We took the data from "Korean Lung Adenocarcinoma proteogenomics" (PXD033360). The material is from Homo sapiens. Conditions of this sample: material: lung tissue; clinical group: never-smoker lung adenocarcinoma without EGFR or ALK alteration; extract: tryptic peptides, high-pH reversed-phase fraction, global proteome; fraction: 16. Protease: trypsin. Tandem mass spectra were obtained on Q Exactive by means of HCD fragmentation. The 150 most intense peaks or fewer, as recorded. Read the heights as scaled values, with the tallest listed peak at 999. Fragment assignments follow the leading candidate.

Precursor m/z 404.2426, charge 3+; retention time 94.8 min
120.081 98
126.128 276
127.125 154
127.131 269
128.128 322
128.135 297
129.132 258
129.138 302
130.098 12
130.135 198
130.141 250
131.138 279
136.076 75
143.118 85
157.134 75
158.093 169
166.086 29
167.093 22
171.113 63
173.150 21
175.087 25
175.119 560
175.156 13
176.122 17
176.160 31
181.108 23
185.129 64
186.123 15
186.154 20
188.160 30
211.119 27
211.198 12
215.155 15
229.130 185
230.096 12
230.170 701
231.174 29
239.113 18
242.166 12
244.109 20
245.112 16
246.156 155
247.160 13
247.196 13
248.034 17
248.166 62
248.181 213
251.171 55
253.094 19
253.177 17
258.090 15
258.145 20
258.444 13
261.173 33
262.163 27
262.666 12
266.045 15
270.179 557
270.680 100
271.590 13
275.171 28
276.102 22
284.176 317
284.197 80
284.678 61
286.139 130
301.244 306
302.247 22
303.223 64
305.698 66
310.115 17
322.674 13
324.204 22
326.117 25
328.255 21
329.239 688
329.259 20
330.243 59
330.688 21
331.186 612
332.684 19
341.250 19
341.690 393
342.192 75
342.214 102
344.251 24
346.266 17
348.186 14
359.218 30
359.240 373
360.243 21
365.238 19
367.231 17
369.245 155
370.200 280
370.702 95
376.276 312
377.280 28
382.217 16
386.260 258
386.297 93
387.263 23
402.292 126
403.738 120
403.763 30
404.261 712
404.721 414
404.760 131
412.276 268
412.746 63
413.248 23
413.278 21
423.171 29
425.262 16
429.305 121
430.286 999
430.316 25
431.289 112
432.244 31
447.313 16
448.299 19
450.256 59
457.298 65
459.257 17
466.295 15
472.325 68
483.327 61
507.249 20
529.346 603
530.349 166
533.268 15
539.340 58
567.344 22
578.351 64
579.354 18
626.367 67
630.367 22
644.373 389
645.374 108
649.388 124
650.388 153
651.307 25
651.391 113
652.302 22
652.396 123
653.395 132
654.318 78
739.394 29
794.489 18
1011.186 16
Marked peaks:
* 126.13 = tag reporter
* 127.13 = tag reporter
* 127.13 = tag reporter
* 128.13 = tag reporter
* 128.14 = tag reporter
* 129.13 = tag reporter
* 129.14 = tag reporter
* 130.14 = tag reporter
* 130.14 = tag reporter
* 131.14 = tag reporter
* 143.12 = int GI-CO
* 157.13 = int LA-CO
* 158.09 = y1-NH3
* 171.11 = int GI
* 175.12 = y1
* 176.12 = y1 M+1
* 185.13 = int LA
* 211.12 = int TH-CO
* 229.13 = y2-NH3
* 230.17 = cleaved tag
* 231.17 = cleaved tag M+1
* 239.11 = int TH
* 246.16 = y2
* 247.16 = y2 M+1
* 253.09 = int HD
* 275.17 = b3-H2O 2+
* 284.18 = b3 2+
* 284.20 = int GIL
* 284.68 = b3 2+ M+1
* 286.14 = int DGI
* 301.24 = a1
* 302.25 = a1 M+1
* 310.12 = int HDG
* 329.24 = b1
* 330.24 = b1 M+1
* 332.68 = b4-H2O 2+
* 341.69 = b4 2+
* 342.19 = b4 2+ M+1
* 342.21 = y3-NH3
* 359.24 = y3
* 360.24 = y3 M+1
* 370.20 = b5 2+
* 370.70 = b5 2+ M+1
* 382.22 = y7-H2O 2+
* 402.29 = a2
* 412.28 = b2-H2O
* 413.28 = b2-H2O M+1
* 430.29 = b2
* 431.29 = b2 M+1
* 472.33 = y4
* 529.35 = y5
* 530.35 = y5 M+1
* 567.34 = b3
* 626.37 = y6-H2O
* 644.37 = y6
* 645.37 = y6 M+1
* 739.39 = b5
Best candidate: [TMT6plex]-VTHDGILAR, 0.99
PTMs: a TMT 6/10/11-plex tag on the N-terminus; Calculated monoisotopic mass: 1209.7033 Da; Matched intensity: 62%; Cleavages seen: 8 of 8; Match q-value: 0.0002; Organism: Homo sapiens